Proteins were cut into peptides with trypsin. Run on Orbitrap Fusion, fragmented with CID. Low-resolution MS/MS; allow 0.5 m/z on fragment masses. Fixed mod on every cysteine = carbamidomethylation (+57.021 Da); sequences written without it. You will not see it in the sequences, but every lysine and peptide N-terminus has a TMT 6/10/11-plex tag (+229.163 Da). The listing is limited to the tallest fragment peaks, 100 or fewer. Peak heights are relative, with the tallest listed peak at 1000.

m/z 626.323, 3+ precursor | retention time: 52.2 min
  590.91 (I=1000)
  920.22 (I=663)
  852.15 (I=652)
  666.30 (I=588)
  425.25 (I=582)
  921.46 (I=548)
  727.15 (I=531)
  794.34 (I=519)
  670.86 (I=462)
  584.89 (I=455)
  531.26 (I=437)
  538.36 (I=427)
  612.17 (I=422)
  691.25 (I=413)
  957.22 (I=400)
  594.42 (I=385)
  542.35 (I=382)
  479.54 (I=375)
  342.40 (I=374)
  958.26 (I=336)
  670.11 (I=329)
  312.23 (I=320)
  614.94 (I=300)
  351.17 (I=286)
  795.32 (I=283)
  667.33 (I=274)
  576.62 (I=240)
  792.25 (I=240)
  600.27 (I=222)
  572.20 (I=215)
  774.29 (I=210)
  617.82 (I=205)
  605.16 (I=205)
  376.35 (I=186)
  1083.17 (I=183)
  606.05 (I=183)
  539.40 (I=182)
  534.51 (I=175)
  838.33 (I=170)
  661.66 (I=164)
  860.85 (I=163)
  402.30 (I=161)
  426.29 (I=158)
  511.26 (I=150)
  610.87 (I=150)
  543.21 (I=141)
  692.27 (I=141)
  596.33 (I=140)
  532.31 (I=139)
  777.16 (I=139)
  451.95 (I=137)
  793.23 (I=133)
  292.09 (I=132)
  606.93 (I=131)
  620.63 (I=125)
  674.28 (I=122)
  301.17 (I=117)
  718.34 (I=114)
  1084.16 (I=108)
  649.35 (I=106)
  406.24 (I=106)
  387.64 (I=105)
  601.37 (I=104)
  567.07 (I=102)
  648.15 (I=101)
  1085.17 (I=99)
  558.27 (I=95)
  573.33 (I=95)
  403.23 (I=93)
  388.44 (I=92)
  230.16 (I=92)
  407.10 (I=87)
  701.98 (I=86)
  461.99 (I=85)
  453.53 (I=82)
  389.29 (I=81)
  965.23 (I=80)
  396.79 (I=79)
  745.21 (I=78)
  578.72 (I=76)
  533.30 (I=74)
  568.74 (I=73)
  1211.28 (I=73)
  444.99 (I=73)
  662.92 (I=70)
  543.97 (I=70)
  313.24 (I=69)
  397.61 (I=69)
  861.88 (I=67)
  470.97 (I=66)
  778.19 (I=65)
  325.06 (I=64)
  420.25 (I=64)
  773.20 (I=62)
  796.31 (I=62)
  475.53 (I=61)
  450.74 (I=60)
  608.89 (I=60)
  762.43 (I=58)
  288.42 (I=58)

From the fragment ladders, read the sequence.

Precursor (3+) at m/z 626.323: neutral mass 1875.947 Da.

y series read C-terminus first; origin at water plus a proton (19.018):
y2 312.23: +293.21 = a gap, perhaps H + R
y3 425.25: +113.02 = L/I
y4 538.36: +113.11 = L/I
y5 666.30: +127.94 = Q
y6 794.34: +128.04 = Q
y7 957.22: +162.88 = Y
From the end of the y ladder to the whole peptide (MH+): 919.73 = an open gap

In the b series, reading runs from the N-terminus and begins at a proton (1.007):
b2 402.30: +401.29 = a gap, perhaps A + T, or D + G, after taking off the terminal +229.16
b3 531.26: +128.96 = E
b4 691.25: +159.99 = C(+57.02)
b5 792.25: +101.00 = T
b6 920.22: +127.97 = Q
b8 1211.28: +291.06 = a gap, perhaps C(+57.02) + M, or Q + Y

These singly charged ions give only part of the sequence: [gap 401.29]ECTQYQQLL[gap 293.21]. L is written for L/I.

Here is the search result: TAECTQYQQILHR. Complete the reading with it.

The gap of 401.29 is [+229.1629]-TA, calculated 401.248.
The gap of 293.21 is HR, calculated 293.160.
Total: 1875.946 Da calculated, 1875.947 Da from the precursor.

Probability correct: 99%
Peaks accounted for: b6+ (920.22); b12++ (852.15); y5+ (666.30); y3+ (425.25); b10++ (727.15); y6+ (794.34); b3+ (531.26); y4+ (538.36); b4+ (691.25); y7+ (957.22); b7++ (542.35); y7++ (479.54); b9++ (670.11); y2+ (312.23); y6+ isotope (795.32); y5+ isotope (667.33); b5+ (792.25); y4+ isotope (539.40); b2+ (402.30); y3+ isotope (426.29); b4+ isotope (692.27); b3+ isotope (532.31); b5+ isotope (793.23); p-H2O+++ (620.63); y5-NH3+ (649.35); b8+ (1211.28)